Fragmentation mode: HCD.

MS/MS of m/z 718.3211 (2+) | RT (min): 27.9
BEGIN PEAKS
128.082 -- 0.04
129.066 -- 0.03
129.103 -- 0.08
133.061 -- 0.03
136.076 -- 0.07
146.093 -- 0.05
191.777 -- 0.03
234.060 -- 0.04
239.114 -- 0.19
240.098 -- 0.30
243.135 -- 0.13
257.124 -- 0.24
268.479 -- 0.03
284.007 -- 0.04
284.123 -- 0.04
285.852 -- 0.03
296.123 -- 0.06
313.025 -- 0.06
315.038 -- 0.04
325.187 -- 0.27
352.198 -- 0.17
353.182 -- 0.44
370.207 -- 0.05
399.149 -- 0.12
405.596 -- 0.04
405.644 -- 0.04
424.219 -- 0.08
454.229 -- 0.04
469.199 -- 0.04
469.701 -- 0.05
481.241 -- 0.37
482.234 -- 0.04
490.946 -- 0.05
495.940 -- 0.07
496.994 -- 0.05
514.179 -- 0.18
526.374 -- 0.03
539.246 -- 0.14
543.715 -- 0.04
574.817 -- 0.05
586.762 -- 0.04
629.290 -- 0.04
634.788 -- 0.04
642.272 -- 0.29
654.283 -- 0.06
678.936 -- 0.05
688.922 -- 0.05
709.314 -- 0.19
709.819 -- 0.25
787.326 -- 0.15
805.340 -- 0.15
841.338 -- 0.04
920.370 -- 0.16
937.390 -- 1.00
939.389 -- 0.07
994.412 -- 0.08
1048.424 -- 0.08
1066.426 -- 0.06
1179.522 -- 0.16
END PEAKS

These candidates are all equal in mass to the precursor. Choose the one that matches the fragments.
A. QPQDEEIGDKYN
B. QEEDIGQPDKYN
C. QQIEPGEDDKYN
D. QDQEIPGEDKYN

Pick C, QQIEPGEDDKYN. Matching b and y ions: 6 for A, 5 for B, 10 for C and 5 for D.

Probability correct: 0.99
Explained peaks: 937.390 y8, 353.182 b3-NH3, 481.241 b4-H2O, 240.098 b2-NH3, 642.272 int. PGEDDK, 709.819 precursor-H2O^2+ M+1, 257.124 b2, 709.314 precursor-H2O^2+, 239.114 b2-H2O, 514.179 int. PGEDD, 352.198 b3-H2O, 920.370 y8-NH3, 1179.522 y10, 539.246 y4, 243.135 int. IE, 399.149 int. PGED, 994.412 b9-H2O, 1048.424 y9-H2O, 424.219 y3, 136.076 immonium Y, 1066.426 y9, 296.123 y2, 370.207 b3, 284.123 int. EPG, 469.199 y8^2+, 133.061 y1